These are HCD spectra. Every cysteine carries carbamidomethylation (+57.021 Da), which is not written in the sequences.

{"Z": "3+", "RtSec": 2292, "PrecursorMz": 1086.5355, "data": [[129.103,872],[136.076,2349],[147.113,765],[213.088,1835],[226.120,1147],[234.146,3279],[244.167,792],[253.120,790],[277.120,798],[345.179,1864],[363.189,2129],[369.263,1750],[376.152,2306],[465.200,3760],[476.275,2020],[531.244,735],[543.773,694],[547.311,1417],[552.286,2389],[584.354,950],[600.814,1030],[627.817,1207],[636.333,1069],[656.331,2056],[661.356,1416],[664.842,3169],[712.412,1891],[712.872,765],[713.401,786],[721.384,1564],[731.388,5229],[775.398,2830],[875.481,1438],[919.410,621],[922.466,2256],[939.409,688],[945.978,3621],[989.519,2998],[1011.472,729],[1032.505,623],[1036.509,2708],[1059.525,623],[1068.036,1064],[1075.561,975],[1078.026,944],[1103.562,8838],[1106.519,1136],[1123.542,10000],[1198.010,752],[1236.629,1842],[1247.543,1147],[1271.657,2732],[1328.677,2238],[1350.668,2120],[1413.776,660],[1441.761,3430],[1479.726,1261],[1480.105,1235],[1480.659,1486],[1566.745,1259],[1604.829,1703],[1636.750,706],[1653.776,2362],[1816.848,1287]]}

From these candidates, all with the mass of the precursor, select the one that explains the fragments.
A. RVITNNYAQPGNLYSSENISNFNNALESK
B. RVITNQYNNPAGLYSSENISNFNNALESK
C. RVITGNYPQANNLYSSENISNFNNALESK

Answer: B, RVITNQYNNPAGLYSSENISNFNNALESK.

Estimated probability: 0.99
Matched peaks:
mz,ion
1123.54,y10
1103.56,b9
1441.76,b13
234.15,y2
664.84,b12++
989.52,b8
775.40,y7
1271.66,b11
1036.51,y9
552.29,b9++
1653.78,y15
136.08,imm. Y
922.47,y8
1328.68,b12
363.19,y3
1350.67,y12
656.33,b12-NH3++
476.28,y4
712.41,b6
345.18,y3-H2O
1236.63,y11
369.26,b3
1604.83,b14
721.38,b13++
875.48,b7
547.31,y5
661.36,y6
1816.85,y16
1479.73,y13
1566.75,y14
627.82,b11-NH3++
226.12,int PAG
1106.52,y10-NH3
636.33,b11++
1068.04,b19++
600.81,b10++
584.35,b5
1078.03,y20++
129.10,y1-H2O
147.11,y1
712.87,b13-NH3++
1636.75,y15-NH3
543.77,b9-NH3++
1413.78,a13
1059.53,b19-NH3++